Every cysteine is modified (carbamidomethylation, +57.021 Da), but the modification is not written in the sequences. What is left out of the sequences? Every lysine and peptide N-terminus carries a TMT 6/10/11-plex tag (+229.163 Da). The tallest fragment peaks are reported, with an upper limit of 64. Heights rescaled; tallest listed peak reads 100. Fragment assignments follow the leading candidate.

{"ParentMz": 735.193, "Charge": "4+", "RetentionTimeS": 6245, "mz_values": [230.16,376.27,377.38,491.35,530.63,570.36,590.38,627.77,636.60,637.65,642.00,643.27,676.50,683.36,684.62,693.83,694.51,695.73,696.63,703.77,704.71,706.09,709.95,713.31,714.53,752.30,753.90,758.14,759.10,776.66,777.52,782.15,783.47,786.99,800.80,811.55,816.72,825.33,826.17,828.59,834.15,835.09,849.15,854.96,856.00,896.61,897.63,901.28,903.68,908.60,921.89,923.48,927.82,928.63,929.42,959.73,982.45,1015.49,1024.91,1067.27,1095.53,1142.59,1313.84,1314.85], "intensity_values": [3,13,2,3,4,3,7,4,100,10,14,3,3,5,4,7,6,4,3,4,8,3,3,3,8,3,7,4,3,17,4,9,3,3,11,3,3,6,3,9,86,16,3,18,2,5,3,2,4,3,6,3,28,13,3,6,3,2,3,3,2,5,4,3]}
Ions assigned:
  376.27 y_1 +K
  491.35 y_2 +D
  590.38 y_3 +V
  636.60 y_7^2+
  828.59 y_11^2+
  570.36 b_3 +NLL
  683.36 b_4 +I
  811.55 b_5 +Q
  642.00 b_7^2+ +NK
  776.66 b_10^2+ +PGD
  834.15 b_11^2+ +D
  854.96 b_17^3+
  908.60 b_6-17
  377.38 y_1 isotope
Candidate: NLLIQNKPGDDPNKIVDK - almost certain, 99%
Molecular formula: C120[13C]16H229N29[15N]4O37
Monoisotopic mass: 2936.7470 Da
Cleavages seen: 9 of 17
Source protein: Nuclear pore complex protein Nup214 (NUP214, P35658)
Observed mass: 2936.743 Da

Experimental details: Species of origin: Homo sapiens. Proximity-labeling proteomics compared the interaction partners of the closely related G protein subunits Gαi1 and Gαi2 to explain why Gαi1 engages targets such as PDZ-RhoGEF more strongly. Labeled proteins were digested on bead, multiplexed with TMT 11-plex and fractionated, so each run mixes all conditions. Protease: trypsin. Fragment spectra were generated by CID and measured on Orbitrap Fusion. MS2 resolution: low (0.5 m/z tolerance).